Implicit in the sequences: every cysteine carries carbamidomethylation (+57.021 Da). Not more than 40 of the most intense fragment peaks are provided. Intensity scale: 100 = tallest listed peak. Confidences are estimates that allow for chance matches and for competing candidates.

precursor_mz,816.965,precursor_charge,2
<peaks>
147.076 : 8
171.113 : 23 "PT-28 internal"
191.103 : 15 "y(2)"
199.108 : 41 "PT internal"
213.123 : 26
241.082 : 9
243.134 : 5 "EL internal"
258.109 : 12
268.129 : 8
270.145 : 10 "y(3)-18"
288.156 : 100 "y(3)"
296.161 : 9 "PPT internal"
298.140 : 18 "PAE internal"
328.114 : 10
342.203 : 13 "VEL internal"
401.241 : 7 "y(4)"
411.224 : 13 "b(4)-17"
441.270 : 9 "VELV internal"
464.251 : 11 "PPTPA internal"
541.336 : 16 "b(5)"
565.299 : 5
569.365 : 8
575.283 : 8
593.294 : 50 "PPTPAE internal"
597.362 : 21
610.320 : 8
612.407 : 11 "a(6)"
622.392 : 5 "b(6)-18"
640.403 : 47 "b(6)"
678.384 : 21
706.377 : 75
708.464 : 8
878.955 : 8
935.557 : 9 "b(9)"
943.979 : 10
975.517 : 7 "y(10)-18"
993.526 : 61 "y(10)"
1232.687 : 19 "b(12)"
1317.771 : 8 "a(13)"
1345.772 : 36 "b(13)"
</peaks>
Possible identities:
* AKVELVPPTPAEIPTA (0.90)
Mods: none; Elemental formula: C75H125N17O23; Monoisotopic mass: 1631.9134 Da; Source protein: ATP synthase F(0) complex subunit g, mitochondrial (Atp5mg, Q9CPQ8); Taxon: Mus musculus; Precursor neutral mass: 1631.915 Da

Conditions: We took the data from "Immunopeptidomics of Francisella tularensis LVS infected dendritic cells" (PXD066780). Protease digestion: not performed. Recorded on Q Exactive.